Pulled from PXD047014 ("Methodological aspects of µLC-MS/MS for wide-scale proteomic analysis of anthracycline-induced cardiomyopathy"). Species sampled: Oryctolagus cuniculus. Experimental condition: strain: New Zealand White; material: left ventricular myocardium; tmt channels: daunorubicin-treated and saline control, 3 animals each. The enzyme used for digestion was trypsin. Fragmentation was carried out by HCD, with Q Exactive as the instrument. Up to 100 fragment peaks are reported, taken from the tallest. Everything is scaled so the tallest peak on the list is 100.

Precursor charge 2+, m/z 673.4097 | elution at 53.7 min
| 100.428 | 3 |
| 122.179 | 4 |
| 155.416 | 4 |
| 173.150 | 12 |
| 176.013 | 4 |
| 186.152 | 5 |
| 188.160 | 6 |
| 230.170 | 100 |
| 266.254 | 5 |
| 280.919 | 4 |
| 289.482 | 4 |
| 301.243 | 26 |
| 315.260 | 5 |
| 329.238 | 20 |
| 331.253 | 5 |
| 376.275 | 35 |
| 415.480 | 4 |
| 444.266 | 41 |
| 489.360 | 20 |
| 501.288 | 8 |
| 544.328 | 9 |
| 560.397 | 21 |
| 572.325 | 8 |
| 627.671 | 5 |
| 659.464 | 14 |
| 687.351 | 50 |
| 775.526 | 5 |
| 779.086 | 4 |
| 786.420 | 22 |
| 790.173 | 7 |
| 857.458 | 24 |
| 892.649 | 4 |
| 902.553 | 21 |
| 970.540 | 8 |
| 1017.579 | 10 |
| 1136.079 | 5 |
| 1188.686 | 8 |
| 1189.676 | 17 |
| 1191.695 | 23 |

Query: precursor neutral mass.
Subtract 1.00728 from the m/z and multiply the result by 2: 1344.805 Da.

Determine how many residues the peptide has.
9 residues in total.

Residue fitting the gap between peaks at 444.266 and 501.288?
The observed gap, 57.022, agrees with the residue mass of glycine (G), 57.021.

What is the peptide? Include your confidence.
#1 (+229.16)-VDGADVALK(+229.16) 0.99

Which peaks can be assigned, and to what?
230.170 [whole tag], 301.243 [a1], 329.238 [b1], 376.275 [y1], 444.266 [b2], 489.360 [y2], 501.288 [b3], 544.328 [a4], 560.397 [y3], 572.325 [b4], 659.464 [y4], 687.351 [b5], 786.420 [b6], 857.458 [b7], 902.553 [y7], 970.540 [b8], 1017.579 [y8]

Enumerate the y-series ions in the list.
y1, y2, y3, y4, y7 and y8.

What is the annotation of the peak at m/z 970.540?
m/z 970.540 is due to b8, that is, the first 8 residues (VDGADVAL), charge 1+.